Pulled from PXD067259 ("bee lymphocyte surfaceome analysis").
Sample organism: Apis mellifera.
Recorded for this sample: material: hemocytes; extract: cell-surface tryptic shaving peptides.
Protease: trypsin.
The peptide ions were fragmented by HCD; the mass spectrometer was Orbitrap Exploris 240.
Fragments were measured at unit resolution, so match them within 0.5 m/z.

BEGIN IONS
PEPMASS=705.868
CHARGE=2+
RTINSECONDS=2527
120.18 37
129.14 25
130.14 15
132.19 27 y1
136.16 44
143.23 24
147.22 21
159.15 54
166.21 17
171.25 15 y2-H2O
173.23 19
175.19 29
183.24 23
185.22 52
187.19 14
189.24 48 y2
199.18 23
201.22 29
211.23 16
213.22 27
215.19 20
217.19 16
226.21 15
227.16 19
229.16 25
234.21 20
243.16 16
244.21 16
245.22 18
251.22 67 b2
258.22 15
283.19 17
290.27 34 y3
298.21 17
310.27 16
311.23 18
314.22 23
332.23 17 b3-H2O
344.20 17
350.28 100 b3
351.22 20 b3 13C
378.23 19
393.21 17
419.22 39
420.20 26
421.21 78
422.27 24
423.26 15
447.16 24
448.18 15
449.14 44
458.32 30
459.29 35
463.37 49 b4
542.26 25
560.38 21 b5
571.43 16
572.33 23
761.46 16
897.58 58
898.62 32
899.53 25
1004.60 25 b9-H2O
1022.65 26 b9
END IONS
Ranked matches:
1) IHVLPMDDTVTGL (99%)
Monoisotopic mass: 1409.7225 Da
Intensity explained: 25%
Cleavages seen: 8 of 12
Protein: vesicle-fusing ATPase (409377, A0A7M7GVC8)
Residues: 111-123
Protein's organism: Apis mellifera
Neutral mass: 1409.721 Da
Cleavage: one end was not made by the enzyme